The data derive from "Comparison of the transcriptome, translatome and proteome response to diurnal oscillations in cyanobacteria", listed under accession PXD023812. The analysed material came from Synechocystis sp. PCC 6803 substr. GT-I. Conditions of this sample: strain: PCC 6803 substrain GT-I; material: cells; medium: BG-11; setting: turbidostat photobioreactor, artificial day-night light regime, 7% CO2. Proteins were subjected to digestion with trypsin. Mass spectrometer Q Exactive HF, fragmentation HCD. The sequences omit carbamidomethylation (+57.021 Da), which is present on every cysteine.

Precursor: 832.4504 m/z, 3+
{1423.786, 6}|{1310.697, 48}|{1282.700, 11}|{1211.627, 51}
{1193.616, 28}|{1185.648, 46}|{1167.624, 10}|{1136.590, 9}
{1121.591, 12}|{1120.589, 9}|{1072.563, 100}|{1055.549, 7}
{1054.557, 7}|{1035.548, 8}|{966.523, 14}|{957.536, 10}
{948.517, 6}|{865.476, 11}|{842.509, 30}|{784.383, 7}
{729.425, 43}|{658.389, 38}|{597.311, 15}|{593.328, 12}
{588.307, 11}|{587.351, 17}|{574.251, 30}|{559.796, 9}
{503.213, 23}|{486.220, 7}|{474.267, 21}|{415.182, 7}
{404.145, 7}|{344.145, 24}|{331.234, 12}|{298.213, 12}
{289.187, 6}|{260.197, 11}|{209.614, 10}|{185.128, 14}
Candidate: ALIITHSETSTGVLN(deam)DLAAINAAAK
Confidence: 0.99
Mods: deamidation on N15
Formula: C108H183N29O38
Theoretical neutral mass: 2494.3279 Da
Error: +0.6 ppm
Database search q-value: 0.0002
Protein: Soluble hydrogenase 42 kD subunit (sll1559, P74281)
Residues: 134-158
Organism: Synechocystis sp.
Fragment assignments: 289.187 [y3]; 474.267 [y5]; 587.351 [y6]; 658.389 [y7]; 729.425 [y8]; 842.509 [y9]; 957.536 [y10]; 1072.563 [y11]; 1185.648 [y12]; 593.328 [y12(2+)]; 185.128 [b2]; 298.213 [b3]; 865.476 [b8]; 966.523 [b9]; 1211.627 [b12]; 1310.697 [b13]; 1423.786 [b14]; 1054.557 [y11-18]; 948.517 [b9-18]; 1035.548 [b10-18]; 1136.590 [b11-18]; 1193.616 [b12-18]; 597.311 [b12-18(2+)]; 1282.700 [a13]; 344.145 [internal LN(deam)D]; 415.182 [internal N(deam)DLA]